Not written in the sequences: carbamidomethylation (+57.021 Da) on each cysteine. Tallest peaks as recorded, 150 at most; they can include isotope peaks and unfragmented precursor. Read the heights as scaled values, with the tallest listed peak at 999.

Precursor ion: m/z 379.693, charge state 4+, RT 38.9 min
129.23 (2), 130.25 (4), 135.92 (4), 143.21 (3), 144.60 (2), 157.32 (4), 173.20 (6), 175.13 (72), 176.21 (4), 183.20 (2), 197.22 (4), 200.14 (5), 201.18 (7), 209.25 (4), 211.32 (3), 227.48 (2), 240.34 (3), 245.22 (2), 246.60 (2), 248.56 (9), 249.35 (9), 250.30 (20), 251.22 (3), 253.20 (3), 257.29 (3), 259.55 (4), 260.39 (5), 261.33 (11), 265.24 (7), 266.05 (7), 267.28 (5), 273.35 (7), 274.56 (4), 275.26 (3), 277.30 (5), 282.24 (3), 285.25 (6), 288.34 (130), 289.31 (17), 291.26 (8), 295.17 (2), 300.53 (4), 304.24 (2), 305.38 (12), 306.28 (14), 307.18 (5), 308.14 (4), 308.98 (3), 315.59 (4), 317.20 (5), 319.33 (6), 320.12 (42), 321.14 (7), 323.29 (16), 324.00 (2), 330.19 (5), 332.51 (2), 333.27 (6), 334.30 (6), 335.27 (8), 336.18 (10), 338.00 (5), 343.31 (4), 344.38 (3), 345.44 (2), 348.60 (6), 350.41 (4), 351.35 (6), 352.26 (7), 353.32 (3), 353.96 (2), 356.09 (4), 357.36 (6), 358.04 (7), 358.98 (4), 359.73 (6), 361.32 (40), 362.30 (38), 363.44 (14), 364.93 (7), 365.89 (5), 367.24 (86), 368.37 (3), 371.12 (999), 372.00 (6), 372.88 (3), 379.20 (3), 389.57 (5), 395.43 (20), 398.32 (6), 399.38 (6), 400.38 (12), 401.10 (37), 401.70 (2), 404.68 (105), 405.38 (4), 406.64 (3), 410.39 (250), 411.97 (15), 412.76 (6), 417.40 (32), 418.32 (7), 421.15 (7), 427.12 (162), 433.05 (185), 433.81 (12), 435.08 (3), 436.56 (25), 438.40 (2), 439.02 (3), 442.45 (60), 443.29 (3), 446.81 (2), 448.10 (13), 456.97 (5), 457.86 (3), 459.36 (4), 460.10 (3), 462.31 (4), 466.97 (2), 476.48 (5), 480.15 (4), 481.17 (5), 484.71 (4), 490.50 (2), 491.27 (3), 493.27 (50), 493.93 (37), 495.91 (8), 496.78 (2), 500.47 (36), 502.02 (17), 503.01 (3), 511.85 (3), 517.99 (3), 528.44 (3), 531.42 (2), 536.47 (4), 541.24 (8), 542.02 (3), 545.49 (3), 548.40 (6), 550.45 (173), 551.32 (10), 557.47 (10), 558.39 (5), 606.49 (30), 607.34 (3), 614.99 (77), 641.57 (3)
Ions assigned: 175.13 is y(1), 288.34 is y(2), 401.10 is y(6)^2+, 493.27 is b(8)^2+, 614.99 is b(10)^2+, 427.12 is b(7)-H2O^2+
Peptide call: QQLEESRNENLR, 0.95
Mods: none; Elemental formula: C60H102N22O24; Calculated monoisotopic mass: 1514.7437 Da; Bonds covered: 4 of 11; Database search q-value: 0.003; Source protein: Centriole and centriolar satellite protein OFD1 (OFD1, O75665); Protein positions: 456-467; Residues whose order the peaks leave open: Q1-S6, R7-N8, E9-N10

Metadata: Derived from Homo sapiens. The digest was prepared with trypsin. The fragmentation method was CID, and the measurements were made on LTQ Orbitrap Velos. Fragment masses are of low resolution, good to about 0.5 m/z.